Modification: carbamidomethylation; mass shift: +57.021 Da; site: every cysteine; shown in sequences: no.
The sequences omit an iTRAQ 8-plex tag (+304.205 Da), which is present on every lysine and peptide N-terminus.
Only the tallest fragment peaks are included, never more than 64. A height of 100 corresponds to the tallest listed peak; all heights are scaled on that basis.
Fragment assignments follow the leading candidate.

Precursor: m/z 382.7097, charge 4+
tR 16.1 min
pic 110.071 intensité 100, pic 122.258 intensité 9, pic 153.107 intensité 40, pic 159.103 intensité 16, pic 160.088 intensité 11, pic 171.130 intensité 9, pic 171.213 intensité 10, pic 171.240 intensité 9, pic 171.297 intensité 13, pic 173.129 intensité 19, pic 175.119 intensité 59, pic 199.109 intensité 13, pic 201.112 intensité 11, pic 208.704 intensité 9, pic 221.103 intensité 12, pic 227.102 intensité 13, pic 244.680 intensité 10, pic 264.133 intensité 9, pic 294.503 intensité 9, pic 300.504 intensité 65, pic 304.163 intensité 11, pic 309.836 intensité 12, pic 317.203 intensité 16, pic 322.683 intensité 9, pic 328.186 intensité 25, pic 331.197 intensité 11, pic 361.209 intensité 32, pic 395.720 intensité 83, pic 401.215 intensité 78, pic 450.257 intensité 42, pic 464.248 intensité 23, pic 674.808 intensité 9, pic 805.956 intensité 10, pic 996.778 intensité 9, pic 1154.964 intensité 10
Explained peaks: y1+ 175.119; y2+ 304.163; y3+ 401.215; y3++ 201.112; b3++ 331.197; b4++ 395.720; b5++ 464.248; b5+++ 309.836; b3-NH3++ 322.683; internal PE-CO 199.109; internal PE 227.102; H immonium 110.071
Leading candidate: AREEHTVPER
Certainty: 95%
Not ruled out: none close
Modifications: only the fixed ones; Elemental formula: C57[13C]7H106N21[15N]O21; Matched intensity: 51%; Cleavages seen: 6 of 9; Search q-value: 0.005; Order not shown by the fragments: A1-E3, T6-V7

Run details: The sample comes from Capra hircus. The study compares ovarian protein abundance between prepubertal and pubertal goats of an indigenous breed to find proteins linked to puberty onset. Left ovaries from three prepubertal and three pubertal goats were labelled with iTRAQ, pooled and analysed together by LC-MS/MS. Conditions of this sample: strain: Anhui white goat; material: ovary; itraq mix: prepubertal and pubertal ovaries. Digest: trypsin. Data were collected on Q Exactive HF.